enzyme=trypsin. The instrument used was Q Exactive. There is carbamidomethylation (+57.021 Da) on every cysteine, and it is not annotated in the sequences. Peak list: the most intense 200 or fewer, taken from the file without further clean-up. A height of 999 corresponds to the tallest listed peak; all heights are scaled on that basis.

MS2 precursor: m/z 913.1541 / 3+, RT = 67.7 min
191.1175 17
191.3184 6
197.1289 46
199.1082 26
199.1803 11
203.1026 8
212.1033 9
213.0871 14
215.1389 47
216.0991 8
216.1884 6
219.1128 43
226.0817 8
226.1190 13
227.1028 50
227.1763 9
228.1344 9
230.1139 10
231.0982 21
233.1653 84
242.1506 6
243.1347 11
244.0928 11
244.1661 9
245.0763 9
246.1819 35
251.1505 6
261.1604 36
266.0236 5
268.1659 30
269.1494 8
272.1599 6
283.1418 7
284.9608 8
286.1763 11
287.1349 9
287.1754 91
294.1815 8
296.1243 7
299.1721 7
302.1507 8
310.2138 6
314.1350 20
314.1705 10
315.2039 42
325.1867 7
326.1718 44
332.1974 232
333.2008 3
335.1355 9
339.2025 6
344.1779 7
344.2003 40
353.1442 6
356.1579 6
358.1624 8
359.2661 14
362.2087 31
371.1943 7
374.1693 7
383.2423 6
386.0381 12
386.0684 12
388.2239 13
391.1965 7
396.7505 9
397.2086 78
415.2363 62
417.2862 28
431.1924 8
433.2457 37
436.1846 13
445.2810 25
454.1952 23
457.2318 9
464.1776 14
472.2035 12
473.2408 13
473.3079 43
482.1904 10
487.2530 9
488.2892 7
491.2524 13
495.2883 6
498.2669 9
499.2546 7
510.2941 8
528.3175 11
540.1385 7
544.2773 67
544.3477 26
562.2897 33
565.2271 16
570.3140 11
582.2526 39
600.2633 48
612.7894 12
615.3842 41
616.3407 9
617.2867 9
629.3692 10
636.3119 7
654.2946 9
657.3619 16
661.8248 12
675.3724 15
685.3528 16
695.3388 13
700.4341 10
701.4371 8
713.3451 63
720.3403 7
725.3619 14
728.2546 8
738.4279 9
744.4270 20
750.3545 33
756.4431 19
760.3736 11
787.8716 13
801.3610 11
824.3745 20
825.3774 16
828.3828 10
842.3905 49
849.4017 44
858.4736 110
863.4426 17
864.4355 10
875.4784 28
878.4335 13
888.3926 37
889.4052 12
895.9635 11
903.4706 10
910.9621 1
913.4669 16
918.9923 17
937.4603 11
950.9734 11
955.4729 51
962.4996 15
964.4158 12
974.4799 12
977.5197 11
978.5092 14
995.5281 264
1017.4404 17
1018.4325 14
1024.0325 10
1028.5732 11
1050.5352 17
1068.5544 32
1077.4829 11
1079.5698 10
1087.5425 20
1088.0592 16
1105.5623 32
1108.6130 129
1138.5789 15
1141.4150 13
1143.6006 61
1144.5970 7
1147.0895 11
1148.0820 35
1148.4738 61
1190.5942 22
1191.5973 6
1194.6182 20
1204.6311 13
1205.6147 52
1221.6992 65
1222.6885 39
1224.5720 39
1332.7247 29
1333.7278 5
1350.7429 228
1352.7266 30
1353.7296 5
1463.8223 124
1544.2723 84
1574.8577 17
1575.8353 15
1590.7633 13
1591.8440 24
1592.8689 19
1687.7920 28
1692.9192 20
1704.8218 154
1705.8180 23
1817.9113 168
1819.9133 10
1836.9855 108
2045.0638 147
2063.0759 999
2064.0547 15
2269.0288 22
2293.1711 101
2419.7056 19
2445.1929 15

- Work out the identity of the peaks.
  {"246.18": "y2 +VK", "359.27": "y3 +L", "473.31": "y4 +N", "544.35": "y5 +A", "615.38": "y6 +A", "744.43": "y7 +E", "858.47": "y8 +N", "995.53": "y9 +H", "498.27": "y9++", "1108.61": "y10 +L", "1221.70": "y11 +L", "1350.74": "y12 +E", "1463.82": "y13 +I", "1692.92": "y15 +TQ", "875.48": "y16++ +G", "1836.99": "y17 +S", "918.99": "y17++", "2063.08": "y19 +PE", "2293.17": "y21 +TE", "1147.09": "y21++", "332.20": "b3 +IAF", "445.28": "b4 +L", "675.37": "b6 +TE", "977.52": "y9-H2O", "978.51": "y9-NH3", "1332.72": "y12-H2O", "1574.86": "y14-NH3", "2045.06": "y19-H2O", "1088.06": "y20-NH3++", "1138.58": "y21-NH3++", "1194.62": "y22-H2O++", "528.32": "b5-H2O", "657.36": "b6-H2O", "417.29": "a4", "191.12": "internal-AF-CO", "199.11": "internal-EP-CO", "199.18": "internal-LL-CO", "203.10": "internal-TE-CO", "212.10": "internal-TQ-H2O", "213.09": "internal-TE-H2O", "216.10": "internal-NE-CO", "219.11": "internal-AF", "226.08": "internal-NE-H2O", "227.10": "internal-EP", "227.18": "internal-LL", "228.13": "internal-NL", "230.11": "internal-TQ", "231.10": "internal-TE", "233.17": "internal-FL-CO", "242.15": "internal-QI", "243.13": "internal-IE", "244.09": "internal-NE", "251.15": "internal-LH", "261.16": "internal-FL", "287.13": "internal-GTQ", "296.12": "internal-PES-H2O", "299.17": "internal-ANL", "314.14": "internal-PES", "344.20": "internal-FLT-H2O", "362.21": "internal-FLT", "371.19": "internal-QIE", "374.17": "internal-SGTQ", "433.25": "internal-AFLT", "472.20": "internal-PESGT", "491.25": "internal-FLTE", "600.26": "internal-PESGTQ", "333.20": "b3 M+1", "1333.73": "y12-H2O M+1"}

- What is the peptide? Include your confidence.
  - IAFLTEPESGTQIELLHNEAANLVK (confidence 99%)
Apparently also in the isolation window: TIYGNEMESFNDMFK/2 at m/z 913.39, with b2 215.14, y2 294.18, y5 654.29, y6 801.36, y7 888.39, y8 1017.44, y9 1148.47